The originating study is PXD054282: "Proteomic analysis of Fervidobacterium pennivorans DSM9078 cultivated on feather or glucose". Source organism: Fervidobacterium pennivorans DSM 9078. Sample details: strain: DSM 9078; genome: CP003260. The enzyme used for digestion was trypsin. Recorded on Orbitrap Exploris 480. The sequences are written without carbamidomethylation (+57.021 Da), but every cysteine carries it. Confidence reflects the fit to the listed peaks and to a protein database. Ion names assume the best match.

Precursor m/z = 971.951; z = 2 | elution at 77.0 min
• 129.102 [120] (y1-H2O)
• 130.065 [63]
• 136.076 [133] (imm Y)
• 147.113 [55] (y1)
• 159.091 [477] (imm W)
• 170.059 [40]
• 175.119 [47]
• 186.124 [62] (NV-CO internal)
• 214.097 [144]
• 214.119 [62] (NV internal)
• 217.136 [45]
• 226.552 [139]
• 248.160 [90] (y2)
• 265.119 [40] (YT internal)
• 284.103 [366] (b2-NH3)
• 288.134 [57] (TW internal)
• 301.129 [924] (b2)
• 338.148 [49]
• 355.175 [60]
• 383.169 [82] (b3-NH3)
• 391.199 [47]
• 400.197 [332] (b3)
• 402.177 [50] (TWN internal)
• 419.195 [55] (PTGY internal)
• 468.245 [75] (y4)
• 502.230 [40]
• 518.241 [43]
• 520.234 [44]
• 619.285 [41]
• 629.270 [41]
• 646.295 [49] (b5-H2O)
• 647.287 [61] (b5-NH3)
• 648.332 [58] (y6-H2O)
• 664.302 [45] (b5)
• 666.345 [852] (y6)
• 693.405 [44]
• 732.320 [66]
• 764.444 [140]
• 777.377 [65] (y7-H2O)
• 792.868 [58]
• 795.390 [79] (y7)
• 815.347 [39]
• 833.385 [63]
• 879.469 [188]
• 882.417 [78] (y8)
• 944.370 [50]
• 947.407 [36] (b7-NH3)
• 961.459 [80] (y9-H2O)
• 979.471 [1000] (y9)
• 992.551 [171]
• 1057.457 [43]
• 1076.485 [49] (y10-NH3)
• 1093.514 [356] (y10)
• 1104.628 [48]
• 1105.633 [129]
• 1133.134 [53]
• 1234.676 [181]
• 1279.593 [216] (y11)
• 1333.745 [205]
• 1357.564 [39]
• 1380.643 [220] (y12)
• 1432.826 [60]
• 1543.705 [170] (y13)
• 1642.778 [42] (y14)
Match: WNVYTWNPSEPTGYTK
Estimated confidence: 99%
Source protein: Uncharacterized protein (Ferpe_0022, H9U9J2)
Protein positions: 620-635
Protein's organism: Fervidobacterium pennivorans
Observed mass: 1941.887 Da